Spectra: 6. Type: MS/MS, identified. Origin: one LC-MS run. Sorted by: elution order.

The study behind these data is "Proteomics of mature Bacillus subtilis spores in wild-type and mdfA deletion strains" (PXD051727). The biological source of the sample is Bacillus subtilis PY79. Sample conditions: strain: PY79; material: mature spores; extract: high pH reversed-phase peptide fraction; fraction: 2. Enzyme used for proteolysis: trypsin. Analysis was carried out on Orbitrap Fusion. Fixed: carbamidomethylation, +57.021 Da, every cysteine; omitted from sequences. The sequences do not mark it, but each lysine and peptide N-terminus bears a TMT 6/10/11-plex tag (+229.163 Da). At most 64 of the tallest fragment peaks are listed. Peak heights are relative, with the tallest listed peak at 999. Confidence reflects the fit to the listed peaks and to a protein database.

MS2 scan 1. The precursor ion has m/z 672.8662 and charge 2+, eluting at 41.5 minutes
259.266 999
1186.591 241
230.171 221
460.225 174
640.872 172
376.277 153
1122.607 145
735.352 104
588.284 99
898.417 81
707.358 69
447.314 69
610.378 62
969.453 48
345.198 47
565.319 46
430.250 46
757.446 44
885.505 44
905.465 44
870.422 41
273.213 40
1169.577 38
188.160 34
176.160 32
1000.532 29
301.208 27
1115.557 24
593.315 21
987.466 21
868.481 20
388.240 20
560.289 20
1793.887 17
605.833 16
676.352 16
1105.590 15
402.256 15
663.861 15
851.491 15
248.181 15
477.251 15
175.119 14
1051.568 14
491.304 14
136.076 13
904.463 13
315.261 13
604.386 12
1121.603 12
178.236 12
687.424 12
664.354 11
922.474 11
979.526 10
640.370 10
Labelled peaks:
- 376.277: y1
- 447.314: y2
- 610.378: y3
- 757.446: y4
- 885.505: y5
- 1000.532: y6
- 345.198: b1
- 460.225: b2
- 588.284: b3
- 735.352: b4
- 898.417: b5
- 969.453: b6
- 868.481: y5-17
- 560.289: a3
- 707.358: a4
- 870.422: a5
- 663.861: prec-18^2
- 664.354: prec-17^2
- 136.076: Imm-Y
- 230.171: intact tag
Peptide: DDQFYAK
P(correct): 0.99
Precursor error: +3.8 ppm | Taxon: Bacillus subtilis | Measured neutral mass: 1343.718 Da

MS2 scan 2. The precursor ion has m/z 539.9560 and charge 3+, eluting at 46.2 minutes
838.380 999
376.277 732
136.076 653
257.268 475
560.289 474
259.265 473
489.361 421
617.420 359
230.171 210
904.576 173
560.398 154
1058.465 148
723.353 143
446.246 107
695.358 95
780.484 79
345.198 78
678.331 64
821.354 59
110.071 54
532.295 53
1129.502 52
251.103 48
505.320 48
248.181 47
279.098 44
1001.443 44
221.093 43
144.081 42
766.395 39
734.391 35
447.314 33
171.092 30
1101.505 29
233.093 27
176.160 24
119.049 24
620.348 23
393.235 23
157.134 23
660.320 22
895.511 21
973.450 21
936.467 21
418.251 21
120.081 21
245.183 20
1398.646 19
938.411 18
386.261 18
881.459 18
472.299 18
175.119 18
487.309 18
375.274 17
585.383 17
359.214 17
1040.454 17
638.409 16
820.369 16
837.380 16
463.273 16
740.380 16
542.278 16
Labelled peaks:
- 376.277: y1
- 489.361: y2
- 245.183: y2^2
- 560.398: y3
- 617.420: y4
- 780.484: y5
- 895.511: y6
- 345.198: b1
- 446.246: b2
- 560.289: b3
- 723.353: b4
- 838.380: b5
- 1001.443: b6
- 1058.465: b7
- 1129.502: b8
- 542.278: b3-18
- 820.369: b5-18
- 821.354: b5-17
- 1040.454: b7-18
- 418.251: a2
- 532.295: a3
- 695.358: a4
- 973.450: a6
- 1101.505: a8
- 221.093: internal-YG
- 251.103: internal-YD-28
- 279.098: internal-YD
- 136.076: Imm-Y
- 230.171: intact tag
Peptide: DTNYDYGAIK
P(correct): 0.99
Precursor error: +0.6 ppm | Taxon: Bacillus subtilis | Measured neutral mass: 1616.846 Da

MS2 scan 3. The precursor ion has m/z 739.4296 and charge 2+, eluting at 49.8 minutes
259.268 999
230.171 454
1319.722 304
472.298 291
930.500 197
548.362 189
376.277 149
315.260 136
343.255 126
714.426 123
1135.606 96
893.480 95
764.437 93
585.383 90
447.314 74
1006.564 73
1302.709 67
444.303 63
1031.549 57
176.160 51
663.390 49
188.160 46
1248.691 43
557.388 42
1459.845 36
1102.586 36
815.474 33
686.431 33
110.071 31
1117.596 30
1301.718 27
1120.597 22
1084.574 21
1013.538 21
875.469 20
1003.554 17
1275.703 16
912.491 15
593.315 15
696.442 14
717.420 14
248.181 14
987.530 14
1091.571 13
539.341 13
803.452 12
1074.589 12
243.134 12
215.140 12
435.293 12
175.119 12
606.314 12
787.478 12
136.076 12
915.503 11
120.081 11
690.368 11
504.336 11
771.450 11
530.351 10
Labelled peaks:
- 376.277: y1
- 447.314: y2
- 548.362: y3
- 663.390: y4
- 764.437: y5
- 893.480: y6
- 1006.564: y7
- 1135.606: y8
- 343.255: b1
- 472.298: b2
- 585.383: b3
- 714.426: b4
- 815.474: b5
- 930.500: b6
- 1031.549: b7
- 1102.586: b8
- 530.351: y3-18
- 875.469: y6-18
- 1117.596: y8-18
- 912.491: b6-18
- 1013.538: b7-18
- 1084.574: b8-18
- 315.260: a1
- 444.303: a2
- 557.388: a3
- 686.431: a4
- 787.478: a5
- 1003.554: a7
- 1074.589: a8
- 215.140: internal-EI-28
- 243.134: internal-EI
- 230.171: intact tag
Peptide: IEIETDTAK
P(correct): 0.99
Precursor error: +0.4 ppm | Taxon: Bacillus subtilis | Measured neutral mass: 1476.845 Da

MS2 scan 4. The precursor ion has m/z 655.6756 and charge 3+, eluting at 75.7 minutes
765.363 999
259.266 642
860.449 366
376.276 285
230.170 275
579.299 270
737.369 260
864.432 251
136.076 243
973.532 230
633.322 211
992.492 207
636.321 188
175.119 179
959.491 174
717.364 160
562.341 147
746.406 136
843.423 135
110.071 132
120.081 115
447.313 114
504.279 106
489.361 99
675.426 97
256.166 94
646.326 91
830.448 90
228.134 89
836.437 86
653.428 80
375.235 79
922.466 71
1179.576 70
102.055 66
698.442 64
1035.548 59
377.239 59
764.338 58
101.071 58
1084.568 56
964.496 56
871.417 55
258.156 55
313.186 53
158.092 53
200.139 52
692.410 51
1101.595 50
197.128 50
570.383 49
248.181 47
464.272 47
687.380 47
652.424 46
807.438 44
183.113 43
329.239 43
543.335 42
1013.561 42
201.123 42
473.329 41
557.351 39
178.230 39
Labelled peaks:
- 175.119: y1
- 375.235: y3
- 504.279: y4
- 633.322: y5
- 746.406: y6
- 860.449: y7
- 973.532: y8
- 1101.595: y9
- 377.239: b1
- 464.272: b2
- 579.299: b3
- 636.321: b4
- 765.363: b5
- 864.432: b6
- 992.492: b7
- 158.092: y1-17
- 843.423: y7-17
- 1084.568: y9-17
- 737.369: a5
- 836.437: a6
- 964.496: a7
- 183.113: internal-SI-18
- 200.139: internal-VQ-28
- 201.123: internal-SI
- 228.134: internal-VQ
- 101.071: Imm-Q
- 102.055: Imm-E
- 120.081: Imm-F
- 230.170: intact tag
Peptide: FSDGEVQINIEESIR
P(correct): 0.99
Precursor error: -0.2 ppm | Taxon: Bacillus subtilis | Measured neutral mass: 1964.005 Da

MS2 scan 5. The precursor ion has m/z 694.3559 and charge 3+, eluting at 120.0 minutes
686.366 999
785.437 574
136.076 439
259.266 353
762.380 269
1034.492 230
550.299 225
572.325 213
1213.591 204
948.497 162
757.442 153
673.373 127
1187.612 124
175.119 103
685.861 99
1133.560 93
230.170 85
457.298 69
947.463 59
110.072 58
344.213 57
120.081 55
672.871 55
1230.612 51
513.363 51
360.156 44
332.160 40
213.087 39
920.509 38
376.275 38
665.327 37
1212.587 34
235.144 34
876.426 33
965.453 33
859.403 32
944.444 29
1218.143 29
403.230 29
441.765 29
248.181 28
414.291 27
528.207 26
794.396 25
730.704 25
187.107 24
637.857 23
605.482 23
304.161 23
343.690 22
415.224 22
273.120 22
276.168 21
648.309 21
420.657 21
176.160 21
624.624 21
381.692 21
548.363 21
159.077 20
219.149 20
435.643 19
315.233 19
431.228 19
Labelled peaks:
- 175.119: y1
- 304.161: y2
- 403.230: y3
- 550.299: y4
- 665.327: y5
- 762.380: y6
- 381.692: y6^2
- 876.426: y7
- 947.463: y8
- 1034.492: y9
- 1133.560: y10
- 344.213: b1
- 457.298: b2
- 572.325: b3
- 686.366: b4
- 785.437: b5
- 948.497: b6
- 859.403: y7-17
- 757.442: a5
- 920.509: a6
- 159.077: internal-SA
- 187.107: internal-VS
- 213.087: internal-PD
- 273.120: internal-SAN
- 360.156: internal-PDF
- 120.081: Imm-F
- 136.076: Imm-Y
- 230.170: intact tag
Peptide: NIDNVYVSANPDFVER
P(correct): 0.99
Precursor error: +1.5 ppm | Taxon: Bacillus subtilis | Measured neutral mass: 2080.046 Da

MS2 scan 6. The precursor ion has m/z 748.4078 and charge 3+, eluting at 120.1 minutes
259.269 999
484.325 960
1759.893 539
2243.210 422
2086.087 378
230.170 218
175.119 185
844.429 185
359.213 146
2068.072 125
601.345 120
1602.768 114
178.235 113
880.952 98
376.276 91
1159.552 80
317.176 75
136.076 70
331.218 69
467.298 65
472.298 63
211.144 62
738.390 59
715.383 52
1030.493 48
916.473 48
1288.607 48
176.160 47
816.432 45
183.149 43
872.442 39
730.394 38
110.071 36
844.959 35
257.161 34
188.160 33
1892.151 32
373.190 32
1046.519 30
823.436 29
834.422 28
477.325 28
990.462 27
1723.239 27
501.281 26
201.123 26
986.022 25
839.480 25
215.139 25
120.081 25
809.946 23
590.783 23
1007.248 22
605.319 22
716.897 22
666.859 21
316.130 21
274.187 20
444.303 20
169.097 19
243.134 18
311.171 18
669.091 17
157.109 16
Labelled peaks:
- 175.119: y1
- 274.187: y2
- 484.325: y4
- 359.213: b1
- 472.298: b2
- 601.345: b3
- 715.383: b4
- 844.429: b5
- 1159.552: b7
- 1759.893: b10
- 157.109: y1-18
- 257.161: y2-17
- 467.298: y4-17
- 331.218: a1
- 444.303: a2
- 816.432: a5
- 2243.210: prec
- 183.149: internal-PL-28
- 211.144: internal-PL
- 215.139: internal-IE-28
- 243.134: internal-IE
- 316.130: internal-EW
- 730.394: internal-EQKD
- 230.170: intact tag
Peptide: EIENEWEQKDPLVR
P(correct): 0.99
Precursor error: +0.7 ppm | Taxon: Bacillus subtilis | Measured neutral mass: 2242.202 Da